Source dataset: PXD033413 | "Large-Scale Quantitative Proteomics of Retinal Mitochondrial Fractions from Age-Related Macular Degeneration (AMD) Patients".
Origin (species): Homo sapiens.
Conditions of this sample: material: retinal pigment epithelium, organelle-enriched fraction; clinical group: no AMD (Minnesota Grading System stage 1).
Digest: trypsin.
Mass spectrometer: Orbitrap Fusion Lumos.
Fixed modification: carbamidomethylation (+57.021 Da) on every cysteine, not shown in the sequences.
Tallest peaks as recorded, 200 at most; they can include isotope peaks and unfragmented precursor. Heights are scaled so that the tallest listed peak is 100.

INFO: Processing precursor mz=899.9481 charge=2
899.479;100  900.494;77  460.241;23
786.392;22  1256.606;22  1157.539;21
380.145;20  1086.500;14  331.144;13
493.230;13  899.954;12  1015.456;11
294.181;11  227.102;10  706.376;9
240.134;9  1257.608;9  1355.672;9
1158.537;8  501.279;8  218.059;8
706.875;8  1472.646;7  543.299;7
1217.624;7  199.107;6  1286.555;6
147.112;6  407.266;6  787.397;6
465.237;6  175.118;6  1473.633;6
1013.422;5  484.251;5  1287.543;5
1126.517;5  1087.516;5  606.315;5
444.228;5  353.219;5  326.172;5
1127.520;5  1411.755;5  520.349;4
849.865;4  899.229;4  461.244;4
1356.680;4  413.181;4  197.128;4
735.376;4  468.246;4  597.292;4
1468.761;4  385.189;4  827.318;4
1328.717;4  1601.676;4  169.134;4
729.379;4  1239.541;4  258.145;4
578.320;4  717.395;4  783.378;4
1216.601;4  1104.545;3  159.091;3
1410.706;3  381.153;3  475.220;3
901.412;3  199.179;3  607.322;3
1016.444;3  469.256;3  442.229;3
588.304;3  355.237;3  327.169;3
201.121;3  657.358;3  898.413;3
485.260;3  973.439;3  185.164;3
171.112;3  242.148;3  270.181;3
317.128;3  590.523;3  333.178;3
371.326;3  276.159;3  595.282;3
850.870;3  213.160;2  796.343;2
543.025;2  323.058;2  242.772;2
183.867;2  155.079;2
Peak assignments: [(175.118, "y1 +R"), (501.279, "y4 +PQT"), (729.379, "y6 +PM"), (786.392, "y7 +G"), (1015.456, "y9 +ND"), (1086.500, "y10 +A"), (1157.539, "y11 +A"), (1256.606, "y12 +V"), (1355.672, "y13 +V"), (1468.761, "y14 +L"), (218.059, "b2 +GC"), (331.144, "b3 +I"), (444.228, "b4 +L"), (543.299, "b5 +V"), (484.251, "y4-NH3"), (899.954, "parent^2"), (242.148, "int. VAA"), (270.181, "int. VVA"), (327.169, "int. PQT"), (787.397, "y7 13C"), (1158.537, "y11 13C"), (1257.608, "y12 13C"), (1356.680, "y13 13C")]
Possible sequences:
#1 GCILVVAANDGPMPQTR: 99%
Modifications: only the fixed ones
Molecular formula: C75H127N23O24S2
Monoisotopic mass: 1797.8866 Da
Precursor error: -2.7 ppm
Share of listed intensity explained: 27%
Backbone bonds with an ion: 11 of 16
Organism: Homo sapiens
Measured neutral mass: 1797.882 Da
Termini: one end was not made by the enzyme